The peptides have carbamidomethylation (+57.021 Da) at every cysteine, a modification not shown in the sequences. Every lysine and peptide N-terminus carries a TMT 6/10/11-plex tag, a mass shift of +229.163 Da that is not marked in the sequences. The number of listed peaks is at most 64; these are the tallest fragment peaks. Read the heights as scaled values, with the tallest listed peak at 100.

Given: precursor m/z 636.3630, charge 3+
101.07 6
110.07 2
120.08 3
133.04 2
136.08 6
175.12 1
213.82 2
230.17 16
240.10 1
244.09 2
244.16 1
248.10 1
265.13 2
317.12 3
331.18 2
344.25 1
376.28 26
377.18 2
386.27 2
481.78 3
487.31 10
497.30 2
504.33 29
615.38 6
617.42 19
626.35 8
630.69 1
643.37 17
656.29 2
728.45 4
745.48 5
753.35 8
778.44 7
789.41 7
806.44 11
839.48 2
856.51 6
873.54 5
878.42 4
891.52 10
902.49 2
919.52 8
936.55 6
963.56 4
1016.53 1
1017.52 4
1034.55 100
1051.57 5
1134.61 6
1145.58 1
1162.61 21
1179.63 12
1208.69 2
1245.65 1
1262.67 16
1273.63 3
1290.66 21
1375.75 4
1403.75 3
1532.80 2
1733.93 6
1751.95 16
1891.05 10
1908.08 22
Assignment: RQEYLDQQLQK
Conf.: confident
PTMs: only the fixed ones | Chemical formula: C78[13C]8H141N21[15N]2O25 | Monoisotopic mass: 1906.0678 Da | Error: -0.3 ppm | Backbone bonds with an ion: 9 of 10 | Protein: Kinesin-like protein KIF13B (KIF13B, Q9NQT8) | Residues: 1102-1112 | Protein's organism: Homo sapiens | Neutral mass: 1906.067 Da | Residues whose order the peaks leave open: Q2-E3
Assigned peaks: 101.07 is immonium Q, 136.08 is immonium Y, 230.17 is whole tag, 244.09 is int. DQ, 244.16 is y2-NH3^2, 376.28 is y1, 386.27 is b1, 487.31 is y2-NH3, 497.30 is b2-NH3, 504.33 is y2, 615.38 is a3, 617.42 is y3, 626.35 is b3-NH3, 630.69 is precursor-NH3^3, 643.37 is b3, 728.45 is y4-NH3, 745.48 is y4, 778.44 is a4, 789.41 is b4-NH3, 806.44 is b4, 856.51 is y5-NH3, 873.54 is y5, 891.52 is a5, 902.49 is b5-NH3, 919.52 is b5, 1016.53 is b6-H2O, 1017.52 is b6-NH3, 1034.55 is b6, 1134.61 is a7, 1145.58 is b7-NH3, 1162.61 is b7, 1262.67 is a8, 1273.63 is b8-NH3, 1290.66 is b8, 1375.75 is a9, 1403.75 is b9

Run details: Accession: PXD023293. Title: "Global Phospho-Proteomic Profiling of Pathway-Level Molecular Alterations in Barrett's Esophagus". Organism(s): Homo sapiens. Recorded for this sample: material: esophageal biopsy; multiplexed: Barrett's esophagus, paired adjacent normal and non-Barrett's control biopsies. Proteins were subjected to digestion with trypsin. Instrument for these spectra: Q Exactive HF-X. Fragment m/z values are singly charged equivalents where a charge could be assigned, and as recorded otherwise.